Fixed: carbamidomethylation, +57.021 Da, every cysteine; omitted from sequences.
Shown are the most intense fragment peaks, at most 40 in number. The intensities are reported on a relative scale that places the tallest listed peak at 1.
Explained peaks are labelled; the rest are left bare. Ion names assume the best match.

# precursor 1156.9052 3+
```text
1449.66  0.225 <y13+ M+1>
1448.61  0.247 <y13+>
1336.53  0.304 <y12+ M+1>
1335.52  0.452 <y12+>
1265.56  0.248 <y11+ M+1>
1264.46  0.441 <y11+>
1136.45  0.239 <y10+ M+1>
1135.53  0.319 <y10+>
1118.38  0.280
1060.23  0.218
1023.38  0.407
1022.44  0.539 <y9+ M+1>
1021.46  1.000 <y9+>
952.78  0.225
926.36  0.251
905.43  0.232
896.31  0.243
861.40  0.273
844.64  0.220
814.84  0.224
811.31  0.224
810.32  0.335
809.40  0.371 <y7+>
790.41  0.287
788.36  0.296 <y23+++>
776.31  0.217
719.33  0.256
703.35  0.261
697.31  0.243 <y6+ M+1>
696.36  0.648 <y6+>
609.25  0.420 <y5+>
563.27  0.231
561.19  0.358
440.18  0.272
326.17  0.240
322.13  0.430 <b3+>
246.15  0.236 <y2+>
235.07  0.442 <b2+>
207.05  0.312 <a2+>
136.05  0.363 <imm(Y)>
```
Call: YASYSGTSMASPHVAGVAALVLAENPDLSYAEVK (very likely)
Calculated monoisotopic mass: 3467.6919 Da
Error: +0.5 ppm
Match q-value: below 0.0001
Protein: Peptidase S8 and S53, subtilisin, kexin, sedolisin (Tery_0117, Q11A60)
Protein's organism: Trichodesmium erythraeum
Observed mass: 3467.694 Da
Order taken from the database: Y1-A2, Y4-S11, P12-V21, P26-D27, Y30-E32, V33-K34

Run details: organism=Trichodesmium erythraeum IMS101. Sample conditions: strain: IMS101. Cleavage enzyme: trypsin. Source instrument: Orbitrap Fusion. MS2 resolution: low (0.5 m/z tolerance).